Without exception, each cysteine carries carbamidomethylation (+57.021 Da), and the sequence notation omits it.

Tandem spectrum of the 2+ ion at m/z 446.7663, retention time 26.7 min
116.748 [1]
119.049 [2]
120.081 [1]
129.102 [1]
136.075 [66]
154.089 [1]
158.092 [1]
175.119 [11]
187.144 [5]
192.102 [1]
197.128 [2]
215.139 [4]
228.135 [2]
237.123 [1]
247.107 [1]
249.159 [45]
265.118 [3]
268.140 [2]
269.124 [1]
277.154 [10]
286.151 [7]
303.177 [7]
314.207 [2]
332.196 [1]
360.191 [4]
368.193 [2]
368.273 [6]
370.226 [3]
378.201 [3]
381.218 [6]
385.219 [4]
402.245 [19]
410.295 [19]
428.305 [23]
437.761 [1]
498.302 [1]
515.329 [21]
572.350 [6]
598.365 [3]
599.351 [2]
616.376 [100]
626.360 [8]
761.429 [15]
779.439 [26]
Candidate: LYTLVQR
Certainty: very strong
Also possible: none close
Modifications: none
Theoretical neutral mass: 891.5178 Da
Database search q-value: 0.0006
Order not fixed by the main ion series: none
Assignments:
616.376 → y5
136.075 → imm. Y
249.159 → a2
779.439 → y6
515.329 → y4
402.245 → y3
761.429 → y6-H2O
175.119 → y1
277.154 → b2
286.151 → y2-NH3
303.177 → y2
381.218 → y6-H2O++
187.144 → TL-CO internal
360.191 → b3-H2O
385.219 → y3-NH3
215.139 → TL internal
378.201 → b3
598.365 → y5-H2O
265.118 → YT internal
228.135 → VQ internal
599.351 → y5-NH3
197.128 → TL-H2O internal
314.207 → TLV internal
247.107 → YT-H2O internal
237.123 → YT-CO internal
498.302 → y4-NH3
158.092 → y1-NH3
437.761 → parent-H2O++

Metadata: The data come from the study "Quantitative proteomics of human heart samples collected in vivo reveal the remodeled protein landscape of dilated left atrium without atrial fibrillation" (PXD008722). Species sampled: Homo sapiens. Sample details: material: right atrium biopsy; clinical group: mitral valve regurgitation; fraction: 5. Protease for the digest: trypsin. Measured on Q Exactive (HCD).